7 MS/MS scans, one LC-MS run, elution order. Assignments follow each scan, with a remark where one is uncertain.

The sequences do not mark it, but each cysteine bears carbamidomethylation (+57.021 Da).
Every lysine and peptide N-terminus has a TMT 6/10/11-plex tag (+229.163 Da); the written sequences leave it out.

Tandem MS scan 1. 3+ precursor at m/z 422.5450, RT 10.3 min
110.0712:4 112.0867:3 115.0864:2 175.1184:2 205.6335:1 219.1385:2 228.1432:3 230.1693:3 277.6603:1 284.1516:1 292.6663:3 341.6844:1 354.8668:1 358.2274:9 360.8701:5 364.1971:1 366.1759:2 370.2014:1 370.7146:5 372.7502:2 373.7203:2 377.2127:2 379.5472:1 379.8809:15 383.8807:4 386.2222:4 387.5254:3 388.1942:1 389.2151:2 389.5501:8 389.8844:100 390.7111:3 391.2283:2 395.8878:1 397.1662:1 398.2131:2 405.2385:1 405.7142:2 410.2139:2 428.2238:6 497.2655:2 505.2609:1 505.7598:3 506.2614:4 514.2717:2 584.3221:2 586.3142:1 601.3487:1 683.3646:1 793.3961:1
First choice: QPERPSS[Phospho]R 0.50 / QPERPS[Phospho]SR 0.45
Species: Danio rerio
Matched peaks (top candidate): 112.09 immonium R-NH3, 175.12 y1, 230.17 intact tag, 292.67 y5-H3PO4²⁺, 358.23 b1, 370.71 b4²⁺, 389.88 parent-H3PO4³⁺, 397.17 y6-H2O²⁺, 405.71 y7-H3PO4²⁺, 428.22 y4-H3PO4, 497.27 b7-H3PO4²⁺, 584.32 b3

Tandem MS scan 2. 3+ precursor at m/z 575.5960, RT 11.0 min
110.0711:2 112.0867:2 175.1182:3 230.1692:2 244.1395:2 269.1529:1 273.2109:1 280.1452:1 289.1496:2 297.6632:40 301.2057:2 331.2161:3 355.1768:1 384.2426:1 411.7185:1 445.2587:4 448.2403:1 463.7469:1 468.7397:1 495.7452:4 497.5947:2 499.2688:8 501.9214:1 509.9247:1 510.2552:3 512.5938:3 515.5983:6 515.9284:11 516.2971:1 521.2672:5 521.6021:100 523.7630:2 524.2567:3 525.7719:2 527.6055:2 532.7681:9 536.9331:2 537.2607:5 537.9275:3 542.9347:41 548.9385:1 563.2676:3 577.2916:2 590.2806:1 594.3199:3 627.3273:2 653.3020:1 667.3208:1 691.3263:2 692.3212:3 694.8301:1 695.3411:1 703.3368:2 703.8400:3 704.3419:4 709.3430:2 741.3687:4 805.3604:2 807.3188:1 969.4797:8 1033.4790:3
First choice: AM[Oxidation]DQNIDGHRS[Phospho]R 0.99
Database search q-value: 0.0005
Species: Danio rerio
Matched peaks: 110.07 immonium H, 112.09 immonium R-NH3, 175.12 y1, 230.17 intact tag, 244.14 y2-H3PO4, 269.15 y4-H3PO4²⁺, 273.21 a1, 297.66 y5-H3PO4²⁺, 301.21 b1, 355.18 y6-H3PO4²⁺, 384.24 b2-CH4SO, 411.72 y7-H3PO4²⁺, 448.24 b2, 468.74 y8-H3PO4²⁺, 499.27 b3-CH4SO, 532.77 y9-H3PO4²⁺, 542.93 parent-H3PO4³⁺, 563.27 b3, 590.28 y10-H3PO4²⁺, 594.32 y5-H3PO4, 627.33 b4-CH4SO, 691.33 b4, 709.34 y6-H3PO4, 741.37 b5-CH4SO, 805.36 b5, 807.32 y6, 969.48 b7-CH4SO, 1033.48 b7

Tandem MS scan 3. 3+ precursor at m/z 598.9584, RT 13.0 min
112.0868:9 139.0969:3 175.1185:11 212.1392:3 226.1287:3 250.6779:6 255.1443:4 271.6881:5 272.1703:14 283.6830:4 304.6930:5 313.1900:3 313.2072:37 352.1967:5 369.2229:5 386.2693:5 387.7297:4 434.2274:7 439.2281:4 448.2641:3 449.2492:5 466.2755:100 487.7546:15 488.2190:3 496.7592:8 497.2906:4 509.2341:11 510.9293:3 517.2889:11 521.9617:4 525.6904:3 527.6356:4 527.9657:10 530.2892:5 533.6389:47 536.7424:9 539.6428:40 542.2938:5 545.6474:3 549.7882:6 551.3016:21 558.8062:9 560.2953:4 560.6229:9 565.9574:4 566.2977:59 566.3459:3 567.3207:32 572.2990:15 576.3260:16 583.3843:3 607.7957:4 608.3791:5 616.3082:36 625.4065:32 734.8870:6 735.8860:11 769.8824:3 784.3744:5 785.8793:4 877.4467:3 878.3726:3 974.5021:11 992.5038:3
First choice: RRT[Phospho]PPSSAS[Phospho]PPPR 0.99
Species: Danio rerio
Matched peaks: 112.09 immonium R-NH3, 175.12 y1, 255.14 y2-NH3, 271.69 b2²⁺, 272.17 y2, 313.21 b3-H3PO4²⁺, 352.20 y3-NH3, 369.22 y3, 386.27 b1, 439.23 y9-H3PO4²⁺, 448.26 y4-H2O, 449.25 y4-NH3, 466.28 y4, 487.75 y10-H3PO4²⁺, 488.22 y9²⁺, 497.29 b7-H3PO4²⁺, 536.74 y10²⁺, 566.30 parent-H3PO4³⁺, 616.31 b9-H3PO4²⁺, 625.41 b3-H3PO4, 877.45 y9-H3PO4, 878.37 y8, 974.50 y10-H3PO4

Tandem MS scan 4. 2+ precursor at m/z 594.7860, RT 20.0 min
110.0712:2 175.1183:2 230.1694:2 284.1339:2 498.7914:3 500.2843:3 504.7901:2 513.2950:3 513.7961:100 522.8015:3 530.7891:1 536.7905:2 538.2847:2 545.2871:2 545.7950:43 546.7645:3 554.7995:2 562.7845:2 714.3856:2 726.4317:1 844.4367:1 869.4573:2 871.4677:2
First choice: M[Oxidation]GVS[Phospho]GLGSR 0.50 / M[Oxidation]GVSGLGS[Phospho]R 0.40
Species: Danio rerio
Matched peaks (top candidate): 175.12 y1, 230.17 intact tag, 545.80 parent-H3PO4²⁺, 562.78 parent-CH4SO²⁺, 714.39 y8-H3PO4

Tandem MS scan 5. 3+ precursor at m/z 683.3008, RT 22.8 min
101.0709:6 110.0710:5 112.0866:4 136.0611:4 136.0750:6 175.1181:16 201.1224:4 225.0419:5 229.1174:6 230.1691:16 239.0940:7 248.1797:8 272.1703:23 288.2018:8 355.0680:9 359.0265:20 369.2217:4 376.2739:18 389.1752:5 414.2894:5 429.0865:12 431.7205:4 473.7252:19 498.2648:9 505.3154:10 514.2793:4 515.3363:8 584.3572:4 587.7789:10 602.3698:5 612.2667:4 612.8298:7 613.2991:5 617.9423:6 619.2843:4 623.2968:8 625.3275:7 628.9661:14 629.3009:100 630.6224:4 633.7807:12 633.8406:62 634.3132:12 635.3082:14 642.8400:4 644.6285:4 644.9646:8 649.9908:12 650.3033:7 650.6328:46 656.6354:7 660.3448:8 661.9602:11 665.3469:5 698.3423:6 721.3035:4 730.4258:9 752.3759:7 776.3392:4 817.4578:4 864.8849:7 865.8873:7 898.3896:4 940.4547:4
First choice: ALTSQSQS[Phospho]PSSS[Phospho]PEPR 0.50 / ALTSQSQS[Phospho]PSS[Phospho]SPEPR 0.15 / ALTSQSQS[Phospho]PS[Phospho]SSPEPR 0.10 / ALTSQSQSPSS[Phospho]S[Phospho]PEPR 0.10
Species: Danio rerio
Matched peaks (top candidate): 101.07 immonium Q, 112.09 immonium R-NH3, 175.12 y1, 230.17 intact tag, 272.17 y2, 414.29 b2, 498.26 y4, 515.34 b3, 584.36 b4-H2O, 602.37 b4, 730.43 b5, 817.46 b6

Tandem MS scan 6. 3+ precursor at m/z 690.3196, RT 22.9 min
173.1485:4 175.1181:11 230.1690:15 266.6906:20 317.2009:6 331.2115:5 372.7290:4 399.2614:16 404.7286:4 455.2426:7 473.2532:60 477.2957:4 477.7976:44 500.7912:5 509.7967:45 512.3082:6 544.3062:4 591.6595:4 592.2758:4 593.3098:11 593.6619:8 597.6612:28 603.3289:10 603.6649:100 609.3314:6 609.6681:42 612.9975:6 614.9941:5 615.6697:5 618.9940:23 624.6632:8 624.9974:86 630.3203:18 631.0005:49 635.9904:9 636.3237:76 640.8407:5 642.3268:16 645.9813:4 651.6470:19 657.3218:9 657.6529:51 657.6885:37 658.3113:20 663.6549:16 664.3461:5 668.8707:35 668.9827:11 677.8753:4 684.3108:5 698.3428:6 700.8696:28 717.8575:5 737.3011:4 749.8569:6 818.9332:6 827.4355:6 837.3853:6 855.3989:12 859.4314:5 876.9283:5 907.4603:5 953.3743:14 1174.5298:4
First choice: SSS[Phospho]PSES[Phospho]PLM[Oxidation]EKR 0.85 / SS[Phospho]SPSES[Phospho]PLM[Oxidation]EKR 0.10
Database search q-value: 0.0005
Species: Danio rerio
Matched peaks (top candidate): 175.12 y1, 230.17 intact tag, 266.69 y2²⁺, 317.20 b1, 331.21 y3²⁺, 372.73 y4-CH4SO²⁺, 404.73 y4²⁺, 473.25 b3-H3PO4, 477.80 y6-CH4SO²⁺, 500.79 y6-H2O²⁺, 509.80 y6²⁺, 544.31 y7-H3PO4²⁺, 657.65 parent-H3PO4³⁺, 668.98 parent-CH4SO³⁺, 684.31 parent-H2O³⁺, 700.87 y10-H3PO4²⁺, 717.86 y10-CH4SO²⁺, 737.30 b5-H2O, 749.86 y10²⁺, 953.37 b7-H3PO4

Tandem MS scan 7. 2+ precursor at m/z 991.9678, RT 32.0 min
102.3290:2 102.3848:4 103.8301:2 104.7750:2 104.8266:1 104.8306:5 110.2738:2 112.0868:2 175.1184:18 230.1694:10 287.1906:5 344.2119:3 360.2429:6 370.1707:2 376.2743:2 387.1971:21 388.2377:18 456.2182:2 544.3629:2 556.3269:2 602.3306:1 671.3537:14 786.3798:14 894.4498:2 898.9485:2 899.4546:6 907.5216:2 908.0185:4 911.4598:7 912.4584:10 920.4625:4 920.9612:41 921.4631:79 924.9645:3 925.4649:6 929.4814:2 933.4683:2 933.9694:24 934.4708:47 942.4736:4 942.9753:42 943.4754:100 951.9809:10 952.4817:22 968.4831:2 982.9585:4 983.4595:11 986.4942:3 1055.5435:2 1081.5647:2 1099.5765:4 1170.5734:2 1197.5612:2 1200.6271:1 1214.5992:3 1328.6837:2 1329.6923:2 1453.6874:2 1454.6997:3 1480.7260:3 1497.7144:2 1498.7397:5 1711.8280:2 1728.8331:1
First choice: GTPADDISLTQTS[Phospho]PDR 0.98
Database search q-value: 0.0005
Species: Danio rerio
Matched peaks: 112.09 immonium R-NH3, 175.12 y1, 230.17 intact tag, 287.19 b1, 360.24 a2, 370.17 y3-NH3, 387.20 y3, 388.24 b2, 456.22 y4-H3PO4, 556.33 b4, 671.35 b5, 786.38 b6, 942.98 parent-H3PO4²⁺, 968.48 b8-H2O, 982.96 parent-H2O²⁺, 986.49 b8, 1081.56 b9-H2O, 1099.58 b9, 1200.63 b10, 1214.60 y11-H3PO4, 1328.68 b11, 1329.69 b11+i, 1497.71 y14-H3PO4, 1498.74 b13-H3PO4

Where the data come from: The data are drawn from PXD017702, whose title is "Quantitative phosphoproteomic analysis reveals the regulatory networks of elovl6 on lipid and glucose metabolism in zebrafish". The sample comes from Danio rerio. The study asks how loss of the fatty acid elongase elovl6 rewires lipid and glucose metabolism in zebrafish liver. Livers of wild-type and elovl6 knockout fish (three fish pooled per sample, three samples per genotype) were analysed by transcriptomics, TMT proteomics and TMT phosphoproteomics. These runs are high-pH fractions of one TMT-labelled, phosphopeptide-enriched pool holding both genotypes. Experimental condition: material: liver; extract: IMAC phosphopeptide enrichment; tmt mix: wild type and elovl6 knockout livers. The peptides result from digestion with trypsin. For these measurements the instrument was Q Exactive Plus and fragmentation was done by HCD.